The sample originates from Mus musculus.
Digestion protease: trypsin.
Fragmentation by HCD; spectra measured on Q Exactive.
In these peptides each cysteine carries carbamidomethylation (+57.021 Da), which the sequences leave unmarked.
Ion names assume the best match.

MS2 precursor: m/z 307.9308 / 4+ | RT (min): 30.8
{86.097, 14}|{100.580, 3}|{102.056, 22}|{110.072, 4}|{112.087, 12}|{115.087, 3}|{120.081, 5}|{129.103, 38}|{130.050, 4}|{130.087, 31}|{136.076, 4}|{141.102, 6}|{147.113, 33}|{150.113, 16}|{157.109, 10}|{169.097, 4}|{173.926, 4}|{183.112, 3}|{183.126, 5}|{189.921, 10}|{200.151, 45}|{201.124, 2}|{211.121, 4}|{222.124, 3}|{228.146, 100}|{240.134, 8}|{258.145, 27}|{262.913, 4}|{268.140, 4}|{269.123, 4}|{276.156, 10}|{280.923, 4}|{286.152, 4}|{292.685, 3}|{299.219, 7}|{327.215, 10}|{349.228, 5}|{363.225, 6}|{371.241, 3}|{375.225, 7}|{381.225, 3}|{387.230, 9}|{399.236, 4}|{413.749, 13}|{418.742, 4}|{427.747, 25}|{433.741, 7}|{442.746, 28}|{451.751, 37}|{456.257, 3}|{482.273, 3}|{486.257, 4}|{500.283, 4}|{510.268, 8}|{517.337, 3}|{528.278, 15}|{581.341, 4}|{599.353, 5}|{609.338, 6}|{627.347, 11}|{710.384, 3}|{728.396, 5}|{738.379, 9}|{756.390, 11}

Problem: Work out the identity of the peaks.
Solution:
| m/z | ion |
|---|---|
| 86.097 | Imm-L/I |
| 102.056 | Imm-E |
| 112.087 | Imm-R-NH3 |
| 129.103 | y1-H2O |
| 130.087 | y1-NH3 |
| 147.113 | y1 |
| 200.151 | a2 |
| 211.121 | b2-NH3 |
| 228.146 | b2 |
| 258.145 | y2-H2O |
| 268.140 | int ER-H2O |
| 276.156 | y2 |
| 286.152 | int ER |
| 299.219 | a3 |
| 327.215 | b3 |
| 363.225 | b6²⁺ |
| 375.225 | y3 |
| 381.225 | int ERL-H2O |
| 387.230 | y6²⁺ |
| 399.236 | int ERL |
| 418.742 | b7-H2O²⁺ |
| 427.747 | b7²⁺ |
| 442.746 | y7-H2O²⁺ |
| 451.751 | y7²⁺ |
| 456.257 | b4 |
| 486.257 | y4-H2O |
| 528.278 | int ERLE |

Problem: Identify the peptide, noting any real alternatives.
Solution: RAVERLEVEK, 99%

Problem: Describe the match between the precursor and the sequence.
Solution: Compared with the calculated m/z (307.9307), the error amounts to +0.5 ppm.